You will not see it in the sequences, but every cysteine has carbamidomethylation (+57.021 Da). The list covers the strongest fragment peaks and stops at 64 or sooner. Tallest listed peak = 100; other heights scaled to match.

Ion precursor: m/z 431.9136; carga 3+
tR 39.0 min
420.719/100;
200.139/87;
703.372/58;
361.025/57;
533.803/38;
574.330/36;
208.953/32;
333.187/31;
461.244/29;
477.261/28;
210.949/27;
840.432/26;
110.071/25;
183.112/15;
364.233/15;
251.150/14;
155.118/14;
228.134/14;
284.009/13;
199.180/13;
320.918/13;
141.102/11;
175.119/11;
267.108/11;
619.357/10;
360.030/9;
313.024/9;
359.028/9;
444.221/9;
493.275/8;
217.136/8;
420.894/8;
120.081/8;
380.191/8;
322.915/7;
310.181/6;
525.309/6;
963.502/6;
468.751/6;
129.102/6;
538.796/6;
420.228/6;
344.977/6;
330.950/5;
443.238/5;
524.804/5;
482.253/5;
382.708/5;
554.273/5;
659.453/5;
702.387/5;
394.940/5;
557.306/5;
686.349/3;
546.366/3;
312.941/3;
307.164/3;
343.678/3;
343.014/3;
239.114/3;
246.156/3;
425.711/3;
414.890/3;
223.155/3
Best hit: NILLHQ(+0.98)LQSAR
Conf.: 99%
Molecular formula: C56H96N18O17 | Share of listed intensity explained: 62% | Bonds covered: 9 of 10 | From protein: 2'-5'-oligoadenylate synthase 2 (OAS2, P29728) | Residues: 278-288 | Observed mass: 1292.719 Da
Explained peaks:
  110.071 H immonium
  175.119 y1
  200.139 a2
  223.155 internal LH-CO
  228.134 b2
  239.114 internal HQ(+0.98)-CO
  246.156 y2
  251.150 internal LH
  267.108 internal HQ(+0.98)
  333.187 y3
  343.678 y6-NH3++
  364.233 internal LLH
  380.191 internal LHQ(+0.98)
  420.719 y7++
  443.238 y4-H2O
  444.221 y4-NH3
  461.244 y4
  468.751 y8-NH3++
  477.261 y8++
  493.275 internal LLHQ(+0.98)
  533.803 y9++
  557.306 y5-NH3
  574.330 y5
  686.349 y6-NH3
  702.387 b6-H2O
  703.372 y6
  840.432 y7

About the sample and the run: Taxonomy: Homo sapiens. The proteins had been digested by trypsin. The method of fragmentation was HCD.